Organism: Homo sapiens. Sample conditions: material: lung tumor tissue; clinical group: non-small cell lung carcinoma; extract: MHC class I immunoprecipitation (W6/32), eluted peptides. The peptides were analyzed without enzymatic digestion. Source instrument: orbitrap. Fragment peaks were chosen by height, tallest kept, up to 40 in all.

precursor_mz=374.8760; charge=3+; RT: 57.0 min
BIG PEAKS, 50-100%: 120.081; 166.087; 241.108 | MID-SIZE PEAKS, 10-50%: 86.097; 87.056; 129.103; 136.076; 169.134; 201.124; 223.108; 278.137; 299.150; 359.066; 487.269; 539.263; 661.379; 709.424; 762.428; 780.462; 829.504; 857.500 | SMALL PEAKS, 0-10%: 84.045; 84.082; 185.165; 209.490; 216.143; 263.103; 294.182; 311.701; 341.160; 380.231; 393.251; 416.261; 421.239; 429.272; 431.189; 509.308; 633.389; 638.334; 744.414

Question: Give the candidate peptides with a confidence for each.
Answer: NEVASLSKKF (confidence 99%)

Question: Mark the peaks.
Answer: 84.045 E-H2O immonium; 84.082 K-NH3 immonium; 86.097 L/I immonium; 87.056 a1; 120.081 F immonium; 166.087 y1; 294.182 y2; 311.701 y5++; 509.308 y4; 709.424 y6; 780.462 y7

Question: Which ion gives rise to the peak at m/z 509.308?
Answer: Assignment for m/z 509.308: y4, i.e. the last 4 residues (SKKF), charge 1+.